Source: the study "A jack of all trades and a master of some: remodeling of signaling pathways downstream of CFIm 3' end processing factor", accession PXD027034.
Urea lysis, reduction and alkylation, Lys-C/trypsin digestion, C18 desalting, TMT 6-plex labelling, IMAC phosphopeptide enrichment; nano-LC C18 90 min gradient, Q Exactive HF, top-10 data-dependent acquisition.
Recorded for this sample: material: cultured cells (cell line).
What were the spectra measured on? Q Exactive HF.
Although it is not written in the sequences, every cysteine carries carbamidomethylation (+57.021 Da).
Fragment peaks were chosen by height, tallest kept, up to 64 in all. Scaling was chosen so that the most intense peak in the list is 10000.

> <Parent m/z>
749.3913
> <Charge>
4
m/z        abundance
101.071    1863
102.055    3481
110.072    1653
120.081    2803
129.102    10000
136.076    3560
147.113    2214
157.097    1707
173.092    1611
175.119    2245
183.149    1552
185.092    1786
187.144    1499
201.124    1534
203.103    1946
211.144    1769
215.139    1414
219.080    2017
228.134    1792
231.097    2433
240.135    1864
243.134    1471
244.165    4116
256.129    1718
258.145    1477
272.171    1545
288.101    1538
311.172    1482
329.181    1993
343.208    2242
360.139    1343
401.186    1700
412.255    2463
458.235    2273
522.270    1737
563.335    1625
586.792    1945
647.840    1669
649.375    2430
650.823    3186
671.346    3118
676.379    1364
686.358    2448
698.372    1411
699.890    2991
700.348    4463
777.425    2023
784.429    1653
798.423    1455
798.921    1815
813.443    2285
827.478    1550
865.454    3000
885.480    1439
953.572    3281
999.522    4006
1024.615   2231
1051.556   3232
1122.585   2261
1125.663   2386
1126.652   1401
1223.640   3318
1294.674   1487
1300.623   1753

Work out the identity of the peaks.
{"147.113": "y1", "244.165": "y2", "865.454": "y7", "1051.556": "y9", "1122.585": "y10", "1223.640": "y11", "1294.674": "y12", "647.840": "y12++", "698.372": "y13++", "798.423": "y15++", "329.181": "b3", "813.443": "b7", "522.270": "b9++", "586.792": "b10++", "1300.623": "b12", "650.823": "b12++", "700.348": "b13++", "129.102": "y1-H2O", "157.097": "y3-H3PO4++", "412.255": "y4-H3PO4", "953.572": "y9-H3PO4", "1024.615": "y10-H3PO4", "1125.663": "y11-H3PO4", "563.335": "y11-H3PO4++", "649.375": "y13-H3PO4++", "699.890": "y14-H3PO4++", "827.478": "y17-H3PO4++", "311.172": "b3-H2O", "173.092": "int. TA", "185.092": "int. TT-H2O", "201.124": "int. VT", "203.103": "int. TT", "228.134": "int. QV", "231.097": "int. ET", "240.135": "int. EK-H2O", "258.145": "int. EK", "360.139": "int. ETE", "101.071": "Q immonium", "102.055": "E immonium", "798.921": "y15++ 13C", "1126.652": "y11-H3PO4 13C"}

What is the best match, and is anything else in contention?
KAEKQVETEEAGVVTTATASVNLKVS(+79.97)PK
Reliability: 0.99

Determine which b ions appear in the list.
b3, b7, b9, b10, b12 and b13.

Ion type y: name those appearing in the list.
y1, y2, y7, y9, y10, y11, y12, y13 and y15.

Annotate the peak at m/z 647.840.
The annotation at m/z 647.840 is y12++, which stands for the last 12 residues (ATASVNLKVSPK), charge 2+.